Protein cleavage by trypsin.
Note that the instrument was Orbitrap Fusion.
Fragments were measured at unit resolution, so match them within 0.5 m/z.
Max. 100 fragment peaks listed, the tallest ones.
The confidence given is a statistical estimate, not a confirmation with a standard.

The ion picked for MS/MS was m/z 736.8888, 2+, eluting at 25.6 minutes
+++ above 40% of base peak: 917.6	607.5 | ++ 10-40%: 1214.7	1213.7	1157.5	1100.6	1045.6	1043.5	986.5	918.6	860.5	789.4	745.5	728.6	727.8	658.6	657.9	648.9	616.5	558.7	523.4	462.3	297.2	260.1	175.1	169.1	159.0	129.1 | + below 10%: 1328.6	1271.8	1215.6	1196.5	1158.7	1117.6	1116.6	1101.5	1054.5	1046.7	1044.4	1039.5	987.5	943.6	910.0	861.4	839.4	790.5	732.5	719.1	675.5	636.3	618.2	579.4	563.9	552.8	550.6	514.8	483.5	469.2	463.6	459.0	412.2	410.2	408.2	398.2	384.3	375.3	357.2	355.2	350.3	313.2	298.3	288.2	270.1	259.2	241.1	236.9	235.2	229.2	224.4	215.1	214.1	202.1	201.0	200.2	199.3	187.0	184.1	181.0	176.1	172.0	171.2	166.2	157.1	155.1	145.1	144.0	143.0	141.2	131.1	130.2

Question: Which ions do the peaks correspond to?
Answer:
- y_1 +R, 175.1
- y_2 +L, 288.2
- y_5 +SQI, 616.5
- y_6 +E, 745.5
- y_7 +D, 860.5
- y_8 +G, 917.6
- y_9 +K, 1045.6
- y_9++, 523.4
- y_10 +A, 1116.6
- y_11 +P, 1213.7
- y_11++, 607.5
- y_12++ +T, 657.9
- b_2 +SA, 159.0
- b_3 +T, 260.1
- b_4 +P, 357.2
- y_1-H2O, 157.1
- y_2-H2O, 270.1
- y_3-NH3, 384.3
- y_12-H2O++, 648.9
- b_2-H2O, 141.2
- b_5-H2O, 410.2
- b_9-H2O, 839.4
- b_11-H2O, 1054.5
- a_2, 131.1
- precursor-H2O++, 727.8
- y_7 M+1, 861.4
- y_8 M+1, 918.6
- y_9 M+1, 1046.7
- y_10 M+1, 1117.6
- y_11 M+1, 1214.7

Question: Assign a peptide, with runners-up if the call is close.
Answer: SATPAKGDESQILR
Chance of being right: 99%

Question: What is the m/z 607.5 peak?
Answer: m/z 607.5, ion y_11++, the last 11 residues (PAKGDESQILR), charge 2+.

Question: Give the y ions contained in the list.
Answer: y1, y2, y5, y6, y7, y8, y9, y10, y11 and y12.

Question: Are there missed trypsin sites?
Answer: 1 altogether: after K6.

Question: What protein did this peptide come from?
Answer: Multifunctional 2-oxoglutarate metabolism enzyme (kgd, A0R2B1), residues 93 to 106.